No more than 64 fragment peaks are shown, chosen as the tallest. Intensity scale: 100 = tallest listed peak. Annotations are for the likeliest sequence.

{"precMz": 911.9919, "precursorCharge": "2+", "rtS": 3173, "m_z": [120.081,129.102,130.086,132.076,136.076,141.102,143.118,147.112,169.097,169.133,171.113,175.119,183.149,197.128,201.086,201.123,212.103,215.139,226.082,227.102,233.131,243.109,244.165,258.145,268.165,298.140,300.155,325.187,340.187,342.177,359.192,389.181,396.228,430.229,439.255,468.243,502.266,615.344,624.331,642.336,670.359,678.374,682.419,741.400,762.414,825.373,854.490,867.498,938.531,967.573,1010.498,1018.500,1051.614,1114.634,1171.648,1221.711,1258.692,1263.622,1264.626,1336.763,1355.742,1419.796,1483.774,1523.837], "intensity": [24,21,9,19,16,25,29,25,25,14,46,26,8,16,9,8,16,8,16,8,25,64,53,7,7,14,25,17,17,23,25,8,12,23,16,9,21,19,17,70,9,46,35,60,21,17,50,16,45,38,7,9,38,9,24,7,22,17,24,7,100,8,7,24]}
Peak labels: 120.081 = Imm-F, 141.102 = internal PA-CO, 143.118 = a2, 169.097 = internal PA, 171.113 = b2, 175.119 = y1, 201.086 = internal AE, 227.102 = internal EP, 243.109 = internal GAN, 298.140 = internal AEP, 300.155 = b3, 342.177 = internal VGAN, 389.181 = internal PSGF, 468.243 = b5, 502.266 = internal PSGFL, 642.336 = y7, 678.374 = y14 2+, 741.400 = y8, 762.414 = y16 2+, 854.490 = y9, 967.573 = y10, 1114.634 = y11, 1171.648 = y12, 1258.692 = y13, 1355.742 = y14, 1523.837 = y16
Peptide matches:
1. VAEPAPSGFLIVGANGPAR | 99%
PTMs: none | Formula: C82H131N23O24 | Mass error: -2.5 ppm | Bond coverage: 11 of 18 | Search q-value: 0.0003 | Order not shown by the fragments: V1-A2, P4-A5, G13-A18

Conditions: The peptides come from proteins digested with trypsin. Acquisition: HCD on Q Exactive Plus.